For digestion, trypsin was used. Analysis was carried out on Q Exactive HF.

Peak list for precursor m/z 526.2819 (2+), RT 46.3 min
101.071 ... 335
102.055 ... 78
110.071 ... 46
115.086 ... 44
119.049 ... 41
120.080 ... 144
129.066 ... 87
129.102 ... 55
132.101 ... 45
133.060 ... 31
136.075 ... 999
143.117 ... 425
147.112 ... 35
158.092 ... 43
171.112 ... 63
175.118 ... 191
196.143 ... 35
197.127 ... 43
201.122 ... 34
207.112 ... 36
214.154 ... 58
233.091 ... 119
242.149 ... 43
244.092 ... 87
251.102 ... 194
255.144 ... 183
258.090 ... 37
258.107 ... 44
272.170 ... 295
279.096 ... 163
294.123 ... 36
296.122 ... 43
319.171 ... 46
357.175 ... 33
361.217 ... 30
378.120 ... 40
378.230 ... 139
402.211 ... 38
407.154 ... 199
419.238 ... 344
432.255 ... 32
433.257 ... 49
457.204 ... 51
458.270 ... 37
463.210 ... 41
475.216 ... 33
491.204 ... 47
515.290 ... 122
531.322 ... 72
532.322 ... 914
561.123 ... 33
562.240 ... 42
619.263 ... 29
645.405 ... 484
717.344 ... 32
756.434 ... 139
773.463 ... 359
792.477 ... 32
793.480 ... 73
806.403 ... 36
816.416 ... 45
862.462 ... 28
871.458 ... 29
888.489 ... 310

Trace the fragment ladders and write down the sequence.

In neutral form, the 2+ precursor at m/z 526.2819 has a mass of 1050.549 Da.

Reading the y ions from the C-terminus, with water plus a proton (19.018) as the start:
y1 175.118: +156.100 = R
y2 272.170: +97.052 = P
y3 419.238: +147.068 = F
y4 532.322: +113.084 = L/I
y5 645.405: +113.083 = L/I
y6 773.463: +128.058 = Q
y7 888.489: +115.026 = D
Beyond the last y ion, up to the whole peptide (MH+): 163.07 = Y

b series from the N-terminal end, starting value H+ (1.007):
b2 279.096: +278.089 = a gap that may be D + Y, or M + M(+15.99) (this step gives no order)
b3 407.154: +128.058 = Q

The matched peptide is YDQILFPR, calculated mass 1050.550 Da. The masses do not tell L from I, so that choice is not read from the ladders.

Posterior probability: 99%
Annotation: 175.118 [y1], 272.170 [y2], 419.238 [y3], 532.322 [y4], 645.405 [y5], 773.463 [y6], 888.489 [y7], 279.096 [b2], 407.154 [b3], 158.092 [y1-17], 255.144 [y2-17], 402.211 [y3-17], 515.290 [y4-17], 756.434 [y6-17], 871.458 [y7-17], 251.102 [a2], 214.154 [internal QI-28], 242.149 [internal QI], 244.092 [internal DQ], 357.175 [internal DQI], 101.071 [imm Q], 120.080 [imm F], 136.075 [imm Y]
Likely also present: GAEFIVLGSR, charge 2, m/z 524.79; its peaks: 129.066 [b2], 258.107 [b3], 319.171 [y3], 432.255 [y4], 531.322 [y5]